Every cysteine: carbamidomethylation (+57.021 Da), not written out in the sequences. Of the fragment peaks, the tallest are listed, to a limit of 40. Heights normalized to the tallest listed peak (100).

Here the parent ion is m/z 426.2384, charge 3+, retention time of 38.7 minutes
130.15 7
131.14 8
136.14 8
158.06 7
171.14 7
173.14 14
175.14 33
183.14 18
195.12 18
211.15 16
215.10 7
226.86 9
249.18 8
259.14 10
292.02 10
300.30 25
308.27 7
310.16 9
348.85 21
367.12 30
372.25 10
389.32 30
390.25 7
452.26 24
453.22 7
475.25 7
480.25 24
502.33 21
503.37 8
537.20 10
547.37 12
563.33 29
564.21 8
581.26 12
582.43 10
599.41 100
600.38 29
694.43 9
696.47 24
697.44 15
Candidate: HGDGITPPIITR, probability 0.99
Modifications: none
Molecular formula: C56H93N17O17
Calculated mass: 1275.6935 Da
Intensity explained: 72%
Backbone bonds with an ion: 9 of 11
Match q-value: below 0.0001
Neutral mass: 1275.693 Da
Order not fixed by the main ion series: H1-G2, I10-T11
Peak annotations: y1 (175.14); y3 (389.32); y4 (502.33); y5 (599.41); y5^2 (300.30); y6 (696.47); y6^2 (348.85); b2 (195.12); b3 (310.16); b4 (367.12); b5 (480.25); b6 (581.26); y1-NH3 (158.06); y2-NH3 (259.14); y3-NH3 (372.25); y9-H2O^2 (475.25); b6-H2O (563.33); a5 (452.26); y4 iso1 (503.37); b6-H2O iso1 (564.21); y5 iso1 (600.38)

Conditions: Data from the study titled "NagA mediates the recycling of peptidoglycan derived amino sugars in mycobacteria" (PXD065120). Material from Mycolicibacterium smegmatis was analysed. Recorded for this sample: material: whole cells; medium: Middlebrook 7H9; time: mid-exponential phase (OD600 0.8); genotype: wild type. Enzymatic digestion was performed using trypsin. Acquisition was done on Orbitrap Fusion. The fragment scans are low resolution (about ±0.5 m/z).